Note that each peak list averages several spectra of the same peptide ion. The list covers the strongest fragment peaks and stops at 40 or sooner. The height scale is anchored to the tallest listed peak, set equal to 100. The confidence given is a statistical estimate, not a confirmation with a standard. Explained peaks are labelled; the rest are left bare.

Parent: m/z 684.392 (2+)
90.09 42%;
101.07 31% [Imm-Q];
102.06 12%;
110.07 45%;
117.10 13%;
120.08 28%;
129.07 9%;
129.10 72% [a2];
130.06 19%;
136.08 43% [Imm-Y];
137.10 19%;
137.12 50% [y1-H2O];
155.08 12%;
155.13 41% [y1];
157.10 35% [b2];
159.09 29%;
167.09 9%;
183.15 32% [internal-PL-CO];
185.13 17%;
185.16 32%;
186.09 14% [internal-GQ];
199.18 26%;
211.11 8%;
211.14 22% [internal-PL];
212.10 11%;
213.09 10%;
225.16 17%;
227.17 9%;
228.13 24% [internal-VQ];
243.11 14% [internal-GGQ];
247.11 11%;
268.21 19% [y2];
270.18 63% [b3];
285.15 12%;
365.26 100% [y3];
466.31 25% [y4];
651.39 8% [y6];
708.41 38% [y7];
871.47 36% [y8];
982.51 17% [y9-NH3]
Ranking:
- GVIVQYGGQTPLK[+8.0142] | 0.99
Mods: a heavy SILAC label on K13; Monoisotopic mass: 1366.7700 Da; Explained intensity: 64%; Bond coverage: 9 of 12; Protein match: Carbamoyl phosphate synthase large chain (carB, P00968); Residues whose order the peaks leave open: G1-V2, V4-Q5, G8-Q9

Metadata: Species sampled: Escherichia coli. Precursors were fragmented using HCD.